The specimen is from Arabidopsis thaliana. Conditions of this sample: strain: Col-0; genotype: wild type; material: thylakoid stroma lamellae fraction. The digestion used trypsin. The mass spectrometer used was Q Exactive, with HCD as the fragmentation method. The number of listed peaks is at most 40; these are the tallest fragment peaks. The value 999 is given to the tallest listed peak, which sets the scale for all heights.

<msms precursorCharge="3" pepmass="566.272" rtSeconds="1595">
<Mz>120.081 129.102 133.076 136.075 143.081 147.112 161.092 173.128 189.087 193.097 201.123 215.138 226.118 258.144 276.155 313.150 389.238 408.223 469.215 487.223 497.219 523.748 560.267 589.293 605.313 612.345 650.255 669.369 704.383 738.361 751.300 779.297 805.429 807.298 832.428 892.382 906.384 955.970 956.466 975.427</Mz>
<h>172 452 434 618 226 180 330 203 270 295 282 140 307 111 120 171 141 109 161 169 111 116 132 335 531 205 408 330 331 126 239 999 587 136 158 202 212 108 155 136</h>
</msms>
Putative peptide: RNDTM[Dioxidation]ELTVTDIEK, 90%
Modified residues: dioxidation on M5
Formula: C68H117N19O29S
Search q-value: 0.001
Neutral mass: 1695.794 Da
Peaks accounted for: 147.112 -> y1 | 276.155 -> y2 | 389.238 -> y3 | 605.313 -> y5 | 704.383 -> y6 | 805.429 -> y7 | 487.223 -> b4 | 650.255 -> b5 | 779.297 -> b6 | 892.382 -> b7 | 497.219 -> b8 2+ | 129.102 -> y1-H2O | 258.144 -> y2-H2O | 469.215 -> b4-H2O | 975.427 -> b8-H2O | 751.300 -> a6 | 560.267 -> precursor-H2O 3+ | 173.128 -> internal TV-CO | 201.123 -> internal TV | 215.138 -> internal LT